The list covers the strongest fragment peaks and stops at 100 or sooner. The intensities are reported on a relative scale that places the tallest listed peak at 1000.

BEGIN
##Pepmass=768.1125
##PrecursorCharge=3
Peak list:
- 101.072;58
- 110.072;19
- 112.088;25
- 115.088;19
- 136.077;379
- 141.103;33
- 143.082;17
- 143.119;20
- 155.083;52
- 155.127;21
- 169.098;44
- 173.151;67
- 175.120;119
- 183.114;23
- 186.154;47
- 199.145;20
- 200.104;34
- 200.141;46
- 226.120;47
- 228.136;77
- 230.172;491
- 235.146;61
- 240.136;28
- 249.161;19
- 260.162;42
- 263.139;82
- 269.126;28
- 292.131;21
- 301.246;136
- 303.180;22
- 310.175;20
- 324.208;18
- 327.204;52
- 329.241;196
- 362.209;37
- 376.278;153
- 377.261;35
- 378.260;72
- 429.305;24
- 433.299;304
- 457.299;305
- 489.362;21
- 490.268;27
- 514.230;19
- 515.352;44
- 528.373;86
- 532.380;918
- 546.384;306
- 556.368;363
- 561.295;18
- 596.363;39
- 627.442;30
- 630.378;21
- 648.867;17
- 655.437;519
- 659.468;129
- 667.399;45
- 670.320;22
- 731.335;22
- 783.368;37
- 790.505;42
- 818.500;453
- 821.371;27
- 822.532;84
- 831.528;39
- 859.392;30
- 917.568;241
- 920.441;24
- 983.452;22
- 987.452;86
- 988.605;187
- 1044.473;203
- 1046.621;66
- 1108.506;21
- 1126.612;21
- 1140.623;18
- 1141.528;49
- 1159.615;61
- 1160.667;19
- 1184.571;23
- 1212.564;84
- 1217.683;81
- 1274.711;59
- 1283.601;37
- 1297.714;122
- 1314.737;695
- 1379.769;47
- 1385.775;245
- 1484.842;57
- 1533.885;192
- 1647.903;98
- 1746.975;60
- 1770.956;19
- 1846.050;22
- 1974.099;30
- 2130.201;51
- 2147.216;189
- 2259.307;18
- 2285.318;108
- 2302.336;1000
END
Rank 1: [+229.1629]-VQVVYVAPGNGGTALDK[+229.1629]R
Reliability: 99%
Next best: none found
Modified residues: a TMT 6/10/11-plex tag on the N-terminus and a TMT 6/10/11-plex tag on K17
Molecular formula: C97[13C]8H174N26[15N]2O29
Calculated mass: 2301.3211 Da
Precursor error: -2.3 ppm
Explained intensity: 72%
Bonds covered: 14 of 17
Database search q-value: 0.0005
Identified fragments: precursor = 2302.336, y2 = 532.380, y11 = 1314.737, b4 = 655.437, whole tag = 230.172, b5 = 818.500, immonium Y = 136.077, b3 = 556.368, b2 = 457.299, y12 = 1385.775, b6 = 917.568, b1 = 329.241, b7 = 988.605, a1 = 301.246, y11-NH3 = 1297.714, y1 = 175.120, y14 = 1647.903, a3 = 528.373, int. VY = 263.139, y10 = 1217.683, int. QV = 228.136, y8 = 1046.621, int. VY-CO = 235.146, y15 = 1746.975, immonium Q = 101.072, y13 = 1484.842, int. QVV = 327.204, int. PG = 155.083, int. APG = 226.120, int. QV-CO = 200.141, y2-NH3 = 515.352, int. AP = 169.098, a5 = 790.505, y5 = 831.528, int. VVY = 362.209, int. AP-CO = 141.103, a4 = 627.442, y17 = 1974.099, int. PGN = 269.126, int. QVVY = 490.268, immonium R-NH3 = 112.088, a2 = 429.305, y16 = 1846.050, y3-NH3 = 630.378, int. VV = 199.145, y9 = 1160.667, b16 = 1770.956, y3++ = 324.208, y11-H2O++ = 648.867

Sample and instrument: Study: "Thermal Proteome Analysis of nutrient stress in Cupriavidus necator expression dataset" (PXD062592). Biological source: Cupriavidus necator H16. Proteolytic enzyme: trypsin. Spectra were acquired on Q Exactive. Where isotope peaks gave a fragment's charge, it was converted to its singly charged m/z.